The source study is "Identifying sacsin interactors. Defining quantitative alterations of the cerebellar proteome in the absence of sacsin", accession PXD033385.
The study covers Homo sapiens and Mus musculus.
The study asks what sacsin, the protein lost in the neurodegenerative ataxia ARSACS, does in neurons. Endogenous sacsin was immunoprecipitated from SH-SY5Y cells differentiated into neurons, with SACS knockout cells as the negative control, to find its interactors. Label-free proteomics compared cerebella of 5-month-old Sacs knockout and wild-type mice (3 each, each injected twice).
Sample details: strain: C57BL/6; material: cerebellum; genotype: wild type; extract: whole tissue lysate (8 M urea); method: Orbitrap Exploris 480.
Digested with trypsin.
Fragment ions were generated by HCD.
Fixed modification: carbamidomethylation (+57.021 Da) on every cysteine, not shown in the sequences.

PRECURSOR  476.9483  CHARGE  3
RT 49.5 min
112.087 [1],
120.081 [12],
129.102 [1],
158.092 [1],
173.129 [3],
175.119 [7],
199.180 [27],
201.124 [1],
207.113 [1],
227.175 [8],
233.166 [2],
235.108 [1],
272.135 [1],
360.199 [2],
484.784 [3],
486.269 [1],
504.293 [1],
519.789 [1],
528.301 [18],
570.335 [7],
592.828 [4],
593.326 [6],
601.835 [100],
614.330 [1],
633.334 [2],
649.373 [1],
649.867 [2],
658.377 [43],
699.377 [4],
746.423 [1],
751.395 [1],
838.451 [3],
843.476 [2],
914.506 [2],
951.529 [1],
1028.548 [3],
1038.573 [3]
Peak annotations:
Imm-R-17	112.09
Imm-F	120.08
y1-17	158.09
int SI-28	173.13
y1	175.12
a2	199.18
int SI	201.12
int FS-28	207.11
b2	227.18
int FS	235.11
y2-17	272.14
y3	360.20
y8^2	484.78
int SIRE	486.27
int FSIR	504.29
y9-17^2	519.79
y9^2	528.30
y5	570.34
y10-18^2	592.83
y10-17^2	593.33
y10^2	601.84
y11-18^2	649.37
y11-17^2	649.87
y11^2	658.38
y6	699.38
y7-17	838.45
y8-17	951.53
y9-17	1038.57
Proposed sequence: ILFSIREPIANR
Posterior probability: 0.99
Formula: C65H109N19O17
Calculated monoisotopic mass: 1427.8249 Da
Precursor error: -1.3 ppm
Backbone bonds with an ion: 8 of 11
Measured neutral mass: 1427.823 Da